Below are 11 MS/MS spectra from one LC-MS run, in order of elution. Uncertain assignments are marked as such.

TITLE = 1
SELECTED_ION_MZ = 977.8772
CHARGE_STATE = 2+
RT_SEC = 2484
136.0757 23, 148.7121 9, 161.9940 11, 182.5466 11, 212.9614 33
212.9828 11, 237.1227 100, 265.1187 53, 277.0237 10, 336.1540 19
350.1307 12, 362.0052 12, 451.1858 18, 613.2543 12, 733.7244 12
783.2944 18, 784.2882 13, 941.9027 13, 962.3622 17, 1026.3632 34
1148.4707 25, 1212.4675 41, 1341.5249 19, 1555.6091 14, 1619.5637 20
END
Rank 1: TYADYESVNEC[Propionamide]MEGVC[Propionamide]
ID confidence: very likely
What each peak is: Imm-Y 136.08; a2+ 237.12; b2+ 265.12; b3+ 336.15; b4+ 451.19; y6+ 783.29; y8+ 1026.36; y10+ 1212.47; y11+ 1341.52

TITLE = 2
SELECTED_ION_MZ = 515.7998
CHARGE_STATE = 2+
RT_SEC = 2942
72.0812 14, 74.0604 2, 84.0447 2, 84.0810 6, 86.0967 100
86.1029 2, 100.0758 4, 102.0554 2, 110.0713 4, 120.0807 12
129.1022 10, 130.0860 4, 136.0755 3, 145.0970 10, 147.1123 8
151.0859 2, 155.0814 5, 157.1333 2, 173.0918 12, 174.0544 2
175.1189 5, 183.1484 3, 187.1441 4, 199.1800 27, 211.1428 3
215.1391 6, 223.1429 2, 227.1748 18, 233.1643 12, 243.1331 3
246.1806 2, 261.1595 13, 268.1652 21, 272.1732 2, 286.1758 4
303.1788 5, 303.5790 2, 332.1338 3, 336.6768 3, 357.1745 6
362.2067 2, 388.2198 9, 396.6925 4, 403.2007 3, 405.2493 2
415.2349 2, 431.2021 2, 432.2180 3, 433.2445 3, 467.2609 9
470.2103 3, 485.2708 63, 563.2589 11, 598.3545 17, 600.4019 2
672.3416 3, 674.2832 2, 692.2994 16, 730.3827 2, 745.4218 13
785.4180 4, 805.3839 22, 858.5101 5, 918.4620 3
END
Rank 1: ATLFLPPGSK
ID confidence: near certain
What each peak is: Imm-T 74.06; Imm-K-NH3 84.08; Imm-L/I 86.10; Imm-F 120.08; y1-H2O+ 129.10; y1-NH3+ 130.09; a2+ 145.10; y1+ 147.11; b2-H2O+ 155.08; b2+ 173.09; LP-CO internal 183.15; TL-CO internal 187.14; LP internal 211.14; TL internal 215.14; LF-CO internal 233.16; LF internal 261.16; b3-H2O+ 268.17; b3+ 286.18; TLF internal 362.21; y4+ 388.22; a4+ 405.25; b4-H2O+ 415.23; b4+ 433.24; y5-H2O+ 467.26; y5+ 485.27; y6+ 598.35; y7+ 745.42; y8+ 858.51

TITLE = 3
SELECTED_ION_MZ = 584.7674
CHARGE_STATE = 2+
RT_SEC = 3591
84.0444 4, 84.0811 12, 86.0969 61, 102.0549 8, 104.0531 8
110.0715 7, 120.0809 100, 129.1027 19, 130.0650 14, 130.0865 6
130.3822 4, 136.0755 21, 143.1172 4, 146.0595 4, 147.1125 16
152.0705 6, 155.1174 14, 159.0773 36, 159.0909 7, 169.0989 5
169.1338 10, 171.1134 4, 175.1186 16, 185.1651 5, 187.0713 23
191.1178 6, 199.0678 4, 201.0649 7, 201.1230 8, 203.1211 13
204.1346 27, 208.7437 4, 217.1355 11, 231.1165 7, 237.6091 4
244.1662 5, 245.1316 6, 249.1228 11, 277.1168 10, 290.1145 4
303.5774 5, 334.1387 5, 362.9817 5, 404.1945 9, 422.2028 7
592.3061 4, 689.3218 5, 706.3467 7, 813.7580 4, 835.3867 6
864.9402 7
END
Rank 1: DAFENGLW[Dioxidation]GK
ID confidence: very likely
What each peak is: Imm-E-H2O 84.04; Imm-K-NH3 84.08; Imm-L/I 86.10; Imm-E 102.05; Imm-F 120.08; y1-H2O+ 129.10; y1-NH3+ 130.09; GL-CO internal 143.12; y1+ 147.11; a2+ 159.08; Imm-W 159.09; GL internal 171.11; b2+ 187.07; y2+ 204.13; FE-CO internal 249.12; FE internal 277.12; b3+ 334.14; y3-H2O+ 404.19; y3+ 422.20; y5+ 592.31; y6-NH3+ 689.32; y6+ 706.35; y7+ 835.39

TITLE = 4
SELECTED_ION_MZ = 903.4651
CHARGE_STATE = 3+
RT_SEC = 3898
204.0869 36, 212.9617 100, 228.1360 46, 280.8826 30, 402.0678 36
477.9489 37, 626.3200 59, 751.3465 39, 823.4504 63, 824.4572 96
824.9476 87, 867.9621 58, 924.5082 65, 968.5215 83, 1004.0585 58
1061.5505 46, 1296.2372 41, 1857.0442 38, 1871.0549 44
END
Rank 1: FYAQTFTLSPLHM[Oxidation]TKEIYTSLAK at M+2
ID confidence: toss-up
Also possible: FYAQ[Deamidated]TFTLSPLHM[Oxidation]TKEIYTSLAK at M+1 (long shot)
The 1 Da shift has two readings: isotope or deamidation.
What each peak is under the best match: y14++ 824.46; y15++ 867.96; y8+ 924.51

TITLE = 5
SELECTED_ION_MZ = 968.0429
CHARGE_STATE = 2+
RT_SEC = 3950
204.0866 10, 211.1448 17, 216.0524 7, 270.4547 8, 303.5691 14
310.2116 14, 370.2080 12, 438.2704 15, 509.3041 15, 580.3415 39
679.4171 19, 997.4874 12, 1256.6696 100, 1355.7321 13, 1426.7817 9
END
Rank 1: PLVQAAVPATSESPVLDLK
ID confidence: very likely
What each peak is: b2+ 211.14; b3+ 310.21; VQAA internal 370.21; b4+ 438.27; b5+ 509.30; b6+ 580.34; b7+ 679.42; y12+ 1256.67; y13+ 1355.73; y14+ 1426.78

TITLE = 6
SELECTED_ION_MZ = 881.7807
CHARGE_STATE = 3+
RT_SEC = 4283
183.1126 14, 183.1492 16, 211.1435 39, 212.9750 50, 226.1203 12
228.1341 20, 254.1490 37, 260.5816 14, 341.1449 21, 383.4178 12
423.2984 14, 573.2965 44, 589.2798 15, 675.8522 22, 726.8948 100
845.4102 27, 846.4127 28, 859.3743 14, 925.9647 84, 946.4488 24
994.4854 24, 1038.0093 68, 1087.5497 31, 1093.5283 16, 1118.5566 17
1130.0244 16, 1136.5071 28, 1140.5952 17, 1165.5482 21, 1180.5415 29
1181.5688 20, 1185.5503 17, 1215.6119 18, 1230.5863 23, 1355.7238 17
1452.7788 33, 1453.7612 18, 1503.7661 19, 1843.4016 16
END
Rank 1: VGEALVSHPEVPLISFTGSQPTAER and a sodium ion in place of a proton (+21.982 Da), position not fixed by the fragments
ID confidence: toss-up
What each peak is: y5+ 573.30; b13++ 675.85; y8+ 845.41; y8+ M+1 846.41; y17++ 925.96; y9+ 946.45; y18++ 994.49; y19++ 1038.01; y20++ 1087.55; y10+ 1093.53; y11+ 1180.54; y14+ 1503.77

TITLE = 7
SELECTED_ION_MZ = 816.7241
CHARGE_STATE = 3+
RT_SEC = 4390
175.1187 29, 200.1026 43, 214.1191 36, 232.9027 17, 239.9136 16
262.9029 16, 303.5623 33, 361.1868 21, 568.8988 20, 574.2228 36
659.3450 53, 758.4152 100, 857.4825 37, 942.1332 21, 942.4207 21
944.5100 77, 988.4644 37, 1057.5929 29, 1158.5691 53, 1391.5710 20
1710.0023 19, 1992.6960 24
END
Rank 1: AQEAC[Propionamide]GPLEM[Oxidation]DSALSVVQNLER at M+1
ID confidence: very likely
What each peak is: y1+ 175.12; b2+ 200.10; b5+ 574.22; y5+ 659.35; y6+ 758.42; y7+ 857.48; y8+ 944.51; y9+ 1057.59

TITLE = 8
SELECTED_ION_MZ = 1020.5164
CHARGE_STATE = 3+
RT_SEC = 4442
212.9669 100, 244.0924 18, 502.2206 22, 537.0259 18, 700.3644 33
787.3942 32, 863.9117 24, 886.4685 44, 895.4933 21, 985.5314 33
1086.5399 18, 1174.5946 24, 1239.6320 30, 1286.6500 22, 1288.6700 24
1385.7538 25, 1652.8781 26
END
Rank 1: IGPSEVENALMEHPAVVETAVVSSP[Oxidation]DPIR
ID confidence: long shot
Also possible: IGPSEVENALMEHPAVVETAVVSSPDP[Oxidation]IR (long shot)
Localization is not certain.
What each peak is under the best match: EN internal 244.09; y6+ 700.36; y7+ 787.39; y8+ 886.47; y17++ 895.49; y9+ 985.53; y22++ 1174.59; y12+ 1286.65; y24++ 1288.67; y13+ 1385.75; y16+ 1652.88

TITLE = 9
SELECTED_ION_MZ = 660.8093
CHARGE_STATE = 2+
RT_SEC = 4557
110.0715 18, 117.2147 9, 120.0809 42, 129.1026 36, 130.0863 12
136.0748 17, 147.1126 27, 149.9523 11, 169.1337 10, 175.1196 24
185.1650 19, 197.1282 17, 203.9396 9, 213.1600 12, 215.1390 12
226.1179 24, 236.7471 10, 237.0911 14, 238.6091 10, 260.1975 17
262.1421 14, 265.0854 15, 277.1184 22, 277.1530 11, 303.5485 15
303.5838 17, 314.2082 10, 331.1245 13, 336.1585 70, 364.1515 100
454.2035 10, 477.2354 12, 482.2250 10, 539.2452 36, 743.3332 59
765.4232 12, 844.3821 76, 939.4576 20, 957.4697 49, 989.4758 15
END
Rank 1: C[Trioxidation]LVLTGFGGYDK
ID confidence: very likely
What each peak is: Imm-F 120.08; y1-H2O+ 129.10; y1-NH3+ 130.09; Imm-Y 136.07; y1+ 147.11; LV-CO internal 185.17; LT-H2O internal 197.13; LV internal 213.16; LT internal 215.14; a2+ 237.09; y2+ 262.14; b2+ 265.09; VLT internal 314.21; a3+ 336.16; b3+ 364.15; b4+ 477.24; y4+ 482.23; y5+ 539.25; y7+ 743.33; y8+ 844.38; y9-H2O+ 939.46; y9+ 957.47

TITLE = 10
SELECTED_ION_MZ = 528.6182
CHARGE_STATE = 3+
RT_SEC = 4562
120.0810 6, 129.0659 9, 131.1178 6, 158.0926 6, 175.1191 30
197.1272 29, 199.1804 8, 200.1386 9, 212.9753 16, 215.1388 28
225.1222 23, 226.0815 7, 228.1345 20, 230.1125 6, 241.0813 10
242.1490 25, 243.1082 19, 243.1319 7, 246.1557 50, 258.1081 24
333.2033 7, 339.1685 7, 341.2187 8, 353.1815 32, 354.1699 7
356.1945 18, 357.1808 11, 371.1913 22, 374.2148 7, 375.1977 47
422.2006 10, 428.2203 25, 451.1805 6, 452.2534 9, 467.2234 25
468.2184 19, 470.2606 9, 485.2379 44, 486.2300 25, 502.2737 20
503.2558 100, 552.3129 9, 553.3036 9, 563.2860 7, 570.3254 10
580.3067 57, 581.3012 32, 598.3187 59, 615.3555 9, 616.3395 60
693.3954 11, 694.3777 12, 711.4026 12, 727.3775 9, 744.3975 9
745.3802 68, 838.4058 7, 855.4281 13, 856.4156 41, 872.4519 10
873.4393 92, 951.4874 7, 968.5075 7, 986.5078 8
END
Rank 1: ELQNLIQELQQ[Deamidated]AR
ID confidence: very likely
Also possible: ELQNLIQELQ[Deamidated]QAR (long shot)
Localization is not certain.
What each peak is under the best match: y1-NH3+ 158.09; y1+ 175.12; NL-CO internal 200.14; a2+ 215.14; b2-H2O+ 225.12; NL internal 228.13; QE-CO internal 230.11; LQ internal 242.15; QN internal 243.11; b2+ 243.13; y2+ 246.16; QE internal 258.11; NLI internal 341.22; b3-H2O+ 353.18; LQN internal 356.19; b3+ 371.19; y3+ 375.20; y7-H2O++ 428.22; b4-H2O+ 467.22; b4+ 485.24; y4-NH3+ 486.23; y4+ 503.26; a5+ 570.33; b5-H2O+ 580.31; b5+ 598.32; y5+ 616.34; b6-H2O+ 693.40; b6-NH3+ 694.38; b6+ 711.40; y6-H2O+ 727.38; y6+ 745.38; y7-H2O+ 855.43; y7-NH3+ 856.42; y7+ 873.44; b8+ 968.51

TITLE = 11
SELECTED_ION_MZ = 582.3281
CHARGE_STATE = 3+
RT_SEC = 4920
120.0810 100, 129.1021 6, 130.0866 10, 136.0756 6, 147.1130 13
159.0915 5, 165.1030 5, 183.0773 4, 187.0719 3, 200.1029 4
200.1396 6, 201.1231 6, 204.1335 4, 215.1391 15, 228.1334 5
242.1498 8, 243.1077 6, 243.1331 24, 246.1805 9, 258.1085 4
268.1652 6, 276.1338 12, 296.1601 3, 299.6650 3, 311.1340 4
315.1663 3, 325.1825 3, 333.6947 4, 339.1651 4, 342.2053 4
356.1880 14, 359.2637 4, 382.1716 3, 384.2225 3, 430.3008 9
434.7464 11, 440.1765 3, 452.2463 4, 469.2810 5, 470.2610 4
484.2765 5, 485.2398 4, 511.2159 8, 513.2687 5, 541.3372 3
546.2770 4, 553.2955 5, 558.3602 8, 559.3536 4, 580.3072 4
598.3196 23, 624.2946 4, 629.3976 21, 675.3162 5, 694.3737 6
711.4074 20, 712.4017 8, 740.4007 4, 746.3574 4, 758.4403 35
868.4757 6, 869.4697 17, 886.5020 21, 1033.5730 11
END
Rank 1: LEIQNIFQEAQALVK at M+1
ID confidence: near certain
What each peak is: Imm-F 120.08; y1-H2O+ 129.10; y1-NH3+ 130.09; y1+ 147.11; AQ internal 200.10; NI-CO internal 200.14; a2+ 215.14; NI internal 228.13; IQ internal 242.15; QN internal 243.11; b2+ 243.13; y2+ 246.18; QE internal 258.11; FQ internal 276.13; y3+ 359.26; AQAL internal 384.22; y4+ 430.30; y8-H2O++ 434.75; b4+ 484.28; y5-NH3+ 541.34; y5+ 558.36; b5-H2O+ 580.31; b5+ 598.32; y6+ 629.40; b6-NH3+ 694.37; b6+ 711.41; y7+ 758.44; y8-H2O+ 868.48; y8-NH3+ 869.47; y8+ 886.50; y9+ 1033.57

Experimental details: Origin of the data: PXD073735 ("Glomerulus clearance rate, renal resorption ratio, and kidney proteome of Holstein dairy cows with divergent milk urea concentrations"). The origin of the sample is Bos taurus. The sample: strain: German Holstein; material: kidney cortex and medulla; medium: total mixed ration, 15% crude protein. Digested with trypsin. Data acquired on Q Exactive HF.